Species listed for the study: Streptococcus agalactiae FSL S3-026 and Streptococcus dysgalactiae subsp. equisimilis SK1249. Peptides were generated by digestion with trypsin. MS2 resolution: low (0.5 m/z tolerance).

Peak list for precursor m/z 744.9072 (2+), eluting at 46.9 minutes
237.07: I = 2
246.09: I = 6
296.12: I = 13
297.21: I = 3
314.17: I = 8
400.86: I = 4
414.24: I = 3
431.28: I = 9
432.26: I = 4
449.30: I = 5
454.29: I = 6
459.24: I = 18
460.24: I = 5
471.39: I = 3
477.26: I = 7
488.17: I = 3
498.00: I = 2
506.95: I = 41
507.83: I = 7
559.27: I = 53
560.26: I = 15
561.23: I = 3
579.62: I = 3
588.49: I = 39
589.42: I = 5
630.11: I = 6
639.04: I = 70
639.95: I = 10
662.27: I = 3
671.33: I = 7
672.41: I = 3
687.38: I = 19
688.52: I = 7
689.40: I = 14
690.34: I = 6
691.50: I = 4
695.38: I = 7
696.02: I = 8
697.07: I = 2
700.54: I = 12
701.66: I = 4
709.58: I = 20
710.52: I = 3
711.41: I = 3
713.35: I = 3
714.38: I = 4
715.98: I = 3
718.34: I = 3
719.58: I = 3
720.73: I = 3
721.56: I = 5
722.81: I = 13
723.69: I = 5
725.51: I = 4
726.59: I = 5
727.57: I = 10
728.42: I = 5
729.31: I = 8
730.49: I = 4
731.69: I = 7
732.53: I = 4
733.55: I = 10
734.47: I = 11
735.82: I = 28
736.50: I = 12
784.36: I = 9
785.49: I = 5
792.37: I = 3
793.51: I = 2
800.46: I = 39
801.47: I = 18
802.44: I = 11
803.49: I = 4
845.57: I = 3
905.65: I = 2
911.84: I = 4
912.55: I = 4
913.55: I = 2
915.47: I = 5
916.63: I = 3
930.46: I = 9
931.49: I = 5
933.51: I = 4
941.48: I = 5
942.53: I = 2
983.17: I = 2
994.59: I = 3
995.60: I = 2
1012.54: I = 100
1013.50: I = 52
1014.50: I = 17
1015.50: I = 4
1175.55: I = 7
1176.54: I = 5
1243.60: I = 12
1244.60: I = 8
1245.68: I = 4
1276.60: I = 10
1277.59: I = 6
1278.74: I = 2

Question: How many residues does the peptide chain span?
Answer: Peptide length = 13 residues.

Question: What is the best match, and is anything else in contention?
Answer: VLTYPDLKPTDRA, 0.99

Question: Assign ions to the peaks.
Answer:
* 1012.54 = y(9)
* 639.04 = y(11)++
* 559.27 = y(5)
* 1013.50 = y(9) isotope
* 506.95 = y(9)++
* 800.46 = y(7)
* 588.49 = y(10)++
* 735.82 = prec-H2O++
* 687.38 = y(6)
* 801.47 = y(7) isotope
* 459.24 = b(4)-H2O
* 560.26 = y(5) isotope
* 689.40 = b(6)
* 296.12 = b(3)-H2O
* 1243.60 = b(11)
* 700.54 = b(12)++
* 802.44 = b(7)
* 1276.60 = y(11)
* 930.46 = b(8)
* 784.36 = b(7)-H2O
* 1244.60 = b(11) isotope
* 314.17 = b(3)
* 671.33 = b(6)-H2O
* 477.26 = b(4)
* 688.52 = y(6) isotope
* 1175.55 = y(10)
* 1277.59 = y(11) isotope
* 690.34 = b(6) isotope
* 246.09 = y(2)
* 785.49 = b(7)-H2O isotope
* 1176.54 = y(10) isotope
* 931.49 = b(8) isotope
* 915.47 = y(8)
* 460.24 = b(4)-H2O isotope
* 449.30 = a(4)
* 803.49 = b(7) isotope
* 912.55 = b(8)-H2O
* 672.41 = b(6)-H2O isotope
* 916.63 = y(8) isotope
* 994.59 = y(9)-H2O

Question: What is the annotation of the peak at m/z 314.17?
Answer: Assignment for m/z 314.17: b(3), i.e. the first 3 residues (VLT), charge 1+.

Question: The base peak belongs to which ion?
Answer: m/z 1012.54 is assigned as y(9), that is, the last 9 residues (PDLKPTDRA), charge 1+.

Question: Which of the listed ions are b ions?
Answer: b3, b4, b6, b7, b8, b11 and b12.

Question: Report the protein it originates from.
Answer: Protein B (P09879, Streptococcus agalactiae), residues 142 to 154 (not unique: other genes encoding it, 4).